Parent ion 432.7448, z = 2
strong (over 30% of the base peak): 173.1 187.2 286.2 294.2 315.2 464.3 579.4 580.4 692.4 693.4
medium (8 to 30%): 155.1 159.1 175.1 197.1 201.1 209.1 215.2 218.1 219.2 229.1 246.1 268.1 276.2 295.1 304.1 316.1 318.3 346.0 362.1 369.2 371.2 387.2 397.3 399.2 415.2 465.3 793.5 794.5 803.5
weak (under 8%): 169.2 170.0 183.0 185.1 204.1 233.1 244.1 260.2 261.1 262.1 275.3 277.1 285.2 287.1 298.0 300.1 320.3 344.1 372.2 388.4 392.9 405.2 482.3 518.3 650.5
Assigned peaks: 155.1 b2-H2O | 173.1 b2 | 268.1 b3-H2O | 276.2 y2-H2O | 286.2 b3 | 294.2 y2 | 397.3 y7++ | 464.3 y4 | 465.3 y4 isotope | 579.4 y5 | 580.4 y5 isotope | 692.4 y6 | 693.4 y6 isotope | 793.5 y7 | 794.5 y7 isotope
Candidates:
  ATIDGLFK	0.95
Calculated monoisotopic mass: 863.4753 Da
Share of listed intensity explained: 55%
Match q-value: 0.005
Neutral mass: 863.475 Da
Order not fixed by the main ion series: G5-L6, F7-K8

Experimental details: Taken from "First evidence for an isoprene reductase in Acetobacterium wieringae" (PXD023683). Cleaved with trypsin. The measurements used Orbitrap Fusion Lumos as the mass spectrometer and HCD for fragmentation. Low-resolution MS/MS; allow 0.5 m/z on fragment masses.